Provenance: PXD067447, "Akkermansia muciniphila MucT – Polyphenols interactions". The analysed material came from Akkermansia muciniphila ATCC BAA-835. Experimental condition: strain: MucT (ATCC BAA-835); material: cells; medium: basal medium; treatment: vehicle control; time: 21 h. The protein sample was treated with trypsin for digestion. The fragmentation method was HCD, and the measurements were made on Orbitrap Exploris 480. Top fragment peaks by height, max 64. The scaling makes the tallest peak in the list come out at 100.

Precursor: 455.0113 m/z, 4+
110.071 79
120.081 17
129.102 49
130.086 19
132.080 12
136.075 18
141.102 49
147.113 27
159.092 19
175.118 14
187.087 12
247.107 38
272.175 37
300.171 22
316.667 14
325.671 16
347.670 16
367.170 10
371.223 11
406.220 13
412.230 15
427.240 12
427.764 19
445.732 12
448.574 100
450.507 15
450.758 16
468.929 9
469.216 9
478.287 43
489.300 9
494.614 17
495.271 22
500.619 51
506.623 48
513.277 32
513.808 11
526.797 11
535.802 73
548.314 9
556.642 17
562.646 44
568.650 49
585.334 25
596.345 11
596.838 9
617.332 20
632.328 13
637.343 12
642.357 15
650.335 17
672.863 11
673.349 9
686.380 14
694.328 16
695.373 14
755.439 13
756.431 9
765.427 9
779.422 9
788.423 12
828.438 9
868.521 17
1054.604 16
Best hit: LWLKREDLLHTGAHK (confidence 99%)
Theoretical neutral mass: 1816.0108 Da
Precursor mass error: +2.9 ppm
Share of listed intensity explained: 38%
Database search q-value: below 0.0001
Observed mass: 1816.016 Da
Peaks accounted for: immonium H = 110.071, y14(3+) = 568.650, y1-H2O = 129.102, y13(3+) = 506.623, a2 = 272.175, y5 = 513.277, y1 = 147.113, b2 = 300.171, y5-H2O = 495.271, immonium W = 159.092, y1-NH3 = 130.086, y6 = 650.335, p-NH3(4+) = 450.758, y6(2+) = 325.671, b8 = 1054.604, y4 = 412.230, p-H2O(4+) = 450.507, y6-H2O(2+) = 316.667, y6-H2O = 632.328, internal HTGA = 367.170, y12(3+) = 468.929